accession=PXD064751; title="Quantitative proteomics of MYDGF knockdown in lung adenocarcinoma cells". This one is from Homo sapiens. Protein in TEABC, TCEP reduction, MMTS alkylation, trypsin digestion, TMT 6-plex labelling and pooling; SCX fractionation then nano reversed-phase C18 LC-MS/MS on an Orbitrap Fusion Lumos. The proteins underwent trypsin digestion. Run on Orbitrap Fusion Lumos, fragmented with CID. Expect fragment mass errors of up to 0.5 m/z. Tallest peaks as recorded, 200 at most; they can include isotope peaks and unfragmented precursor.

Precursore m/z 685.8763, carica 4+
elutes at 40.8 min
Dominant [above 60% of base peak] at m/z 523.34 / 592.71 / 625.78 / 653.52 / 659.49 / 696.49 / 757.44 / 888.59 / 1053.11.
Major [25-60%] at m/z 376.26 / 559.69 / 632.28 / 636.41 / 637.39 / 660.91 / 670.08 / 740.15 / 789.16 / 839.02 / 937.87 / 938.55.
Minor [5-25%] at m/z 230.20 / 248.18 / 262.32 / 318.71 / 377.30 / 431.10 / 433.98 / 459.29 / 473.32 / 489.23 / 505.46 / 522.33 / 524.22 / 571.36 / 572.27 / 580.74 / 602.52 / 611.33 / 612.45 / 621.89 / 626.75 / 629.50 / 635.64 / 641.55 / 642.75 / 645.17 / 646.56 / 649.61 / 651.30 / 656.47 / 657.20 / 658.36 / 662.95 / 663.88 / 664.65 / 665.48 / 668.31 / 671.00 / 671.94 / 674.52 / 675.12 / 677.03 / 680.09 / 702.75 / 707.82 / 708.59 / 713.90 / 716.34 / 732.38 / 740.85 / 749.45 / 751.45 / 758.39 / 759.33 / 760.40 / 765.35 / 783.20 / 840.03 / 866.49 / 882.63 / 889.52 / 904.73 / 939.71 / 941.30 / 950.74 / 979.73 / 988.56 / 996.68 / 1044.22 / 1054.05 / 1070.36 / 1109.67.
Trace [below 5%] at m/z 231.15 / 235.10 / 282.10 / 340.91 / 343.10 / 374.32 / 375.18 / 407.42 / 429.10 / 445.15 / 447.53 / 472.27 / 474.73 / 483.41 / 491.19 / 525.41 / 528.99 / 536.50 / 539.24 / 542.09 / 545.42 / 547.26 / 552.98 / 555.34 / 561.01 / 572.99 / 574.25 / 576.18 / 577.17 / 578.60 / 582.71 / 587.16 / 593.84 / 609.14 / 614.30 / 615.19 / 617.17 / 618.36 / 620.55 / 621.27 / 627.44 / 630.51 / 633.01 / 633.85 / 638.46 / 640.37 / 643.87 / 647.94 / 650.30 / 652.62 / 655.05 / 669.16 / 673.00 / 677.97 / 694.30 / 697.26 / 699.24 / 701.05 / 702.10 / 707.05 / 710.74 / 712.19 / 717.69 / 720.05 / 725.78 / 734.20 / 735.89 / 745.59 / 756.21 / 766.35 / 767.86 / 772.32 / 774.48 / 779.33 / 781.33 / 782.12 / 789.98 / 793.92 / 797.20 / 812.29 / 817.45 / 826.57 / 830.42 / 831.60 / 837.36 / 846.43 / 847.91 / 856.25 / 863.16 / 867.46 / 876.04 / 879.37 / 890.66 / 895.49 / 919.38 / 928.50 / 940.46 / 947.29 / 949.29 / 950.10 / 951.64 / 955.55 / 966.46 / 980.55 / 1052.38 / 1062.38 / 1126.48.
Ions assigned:
y1: 376.26
y2: 523.34
y3: 636.41
y3^2: 318.71
y4: 765.35
y5: 866.49
y5^2: 433.98
y9^2: 663.88
b5: 837.36
b8^2: 707.82
b9^2: 757.44
b10^2: 839.02
b11^2: 888.59
b12^2: 937.87
b13^2: 988.56
b14^2: 1053.11
b13-18^2: 979.73
y1+i: 377.30
y2+i: 524.22
y4+i: 766.35
y5+i: 867.46
Candidate peptides:
- (tmt)-DVYDDGK(tmt)YVYVVTELM(ox)K(tmt) (99%)
Elemental formula: C117[13C]12H201N22[15N]3O37S
Mass error: +4.1 ppm
Backbone bonds with an ion: 10 of 16
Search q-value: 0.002
Protein: Ribosomal protein S6 kinase alpha-3 (RPS6KA3, P51812)
Position in protein: 481-497
Organism: Homo sapiens
Order not fixed by the main ion series: D1-D5, G6-Y8